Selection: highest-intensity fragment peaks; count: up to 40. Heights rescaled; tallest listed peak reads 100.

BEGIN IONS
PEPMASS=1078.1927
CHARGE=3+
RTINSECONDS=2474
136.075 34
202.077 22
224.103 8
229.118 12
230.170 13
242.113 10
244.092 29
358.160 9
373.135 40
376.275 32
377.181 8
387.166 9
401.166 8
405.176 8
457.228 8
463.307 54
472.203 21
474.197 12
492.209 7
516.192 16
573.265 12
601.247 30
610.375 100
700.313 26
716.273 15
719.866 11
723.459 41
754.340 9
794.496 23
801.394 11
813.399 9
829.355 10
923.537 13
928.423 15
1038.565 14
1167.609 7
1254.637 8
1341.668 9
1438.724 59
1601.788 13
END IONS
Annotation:
y1 +K(tmt)	376.275
y2 +S	463.307
y3 +F	610.375
y4 +I	723.459
y5 +A	794.496
y6 +E	923.537
y7 +D	1038.565
y8 +E	1167.609
y9 +S	1254.637
y10 +S	1341.668
y11 +P	1438.724
y11++	719.866
y12 +Y	1601.788
y12++	801.394
b2 +NE	244.092
b3 +E	373.135
b4 +V	472.203
b5 +E	601.247
b6 +V	700.313
b7 +I	813.399
b8 +D	928.423
internal-PGS-H2O	224.103
internal-EV	229.118
internal-PGS	242.113
internal-EEV	358.160
internal-PSSE	401.166
internal-PGSY	405.176
internal-EVEV	457.228
internal-PGSYS	492.209
internal-PSSED	516.192
Imm-Y	136.075
tag ion	230.170
Peptide: NEEVEVIDLPGSYSVYPSSEDEAIFSK(tmt)
Confidence in the match: almost certain
Calculated monoisotopic mass: 3231.5550 Da
Intensity explained: 88%
Cleavages seen: 19 of 26
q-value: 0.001
Neutral mass: 3231.556 Da

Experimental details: The origin of the sample is Chryseobacterium sp. P567. Sample conditions: strain: WX1; material: cells; time: 24 h; medium: doxycycline degradation medium. Proteins were cut into peptides with trypsin. The measurements used Orbitrap Exploris 480 as the mass spectrometer and HCD for fragmentation.